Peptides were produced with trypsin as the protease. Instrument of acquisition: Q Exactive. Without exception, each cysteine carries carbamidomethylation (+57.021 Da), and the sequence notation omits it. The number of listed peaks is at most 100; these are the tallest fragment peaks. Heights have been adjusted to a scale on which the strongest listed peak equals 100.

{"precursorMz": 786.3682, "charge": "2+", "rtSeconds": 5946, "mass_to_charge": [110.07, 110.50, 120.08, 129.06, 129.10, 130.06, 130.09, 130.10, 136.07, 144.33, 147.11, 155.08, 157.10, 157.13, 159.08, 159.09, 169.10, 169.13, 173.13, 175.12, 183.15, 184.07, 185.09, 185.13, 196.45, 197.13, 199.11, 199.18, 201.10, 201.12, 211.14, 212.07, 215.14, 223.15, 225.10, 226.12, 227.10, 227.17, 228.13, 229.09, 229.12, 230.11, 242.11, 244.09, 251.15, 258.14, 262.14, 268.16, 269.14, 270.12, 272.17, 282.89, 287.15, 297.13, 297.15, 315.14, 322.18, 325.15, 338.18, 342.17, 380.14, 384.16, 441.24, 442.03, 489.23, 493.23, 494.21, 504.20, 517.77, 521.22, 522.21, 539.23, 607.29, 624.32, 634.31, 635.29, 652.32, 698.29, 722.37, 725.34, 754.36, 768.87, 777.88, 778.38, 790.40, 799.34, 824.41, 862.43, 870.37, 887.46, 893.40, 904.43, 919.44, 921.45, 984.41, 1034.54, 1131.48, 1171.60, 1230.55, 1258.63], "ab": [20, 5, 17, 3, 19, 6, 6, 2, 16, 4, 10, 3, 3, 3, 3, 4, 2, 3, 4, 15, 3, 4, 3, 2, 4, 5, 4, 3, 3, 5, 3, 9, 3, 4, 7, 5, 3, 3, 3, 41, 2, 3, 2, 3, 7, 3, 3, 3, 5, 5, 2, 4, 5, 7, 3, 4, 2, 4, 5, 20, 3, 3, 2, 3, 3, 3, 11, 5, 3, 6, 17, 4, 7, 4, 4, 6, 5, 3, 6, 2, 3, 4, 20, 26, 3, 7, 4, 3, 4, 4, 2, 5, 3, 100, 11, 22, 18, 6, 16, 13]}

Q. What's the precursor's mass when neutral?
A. By the relation M = (m/z − 1.00728) × 2, M is 1570.722 Da.

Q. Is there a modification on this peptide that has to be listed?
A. Negative.

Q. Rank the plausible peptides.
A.
* NNIVFNATSEFCR	99%

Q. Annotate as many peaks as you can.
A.
ion	m/z
imm(F)	120.08
y1	175.12
a2	201.10
b2-NH3	212.07
b2	229.09
b3-NH3	325.15
b3	342.17
b4	441.24
y5	698.29
y6	799.34
y7	870.37
y8	984.41
y9	1131.48
y10	1230.55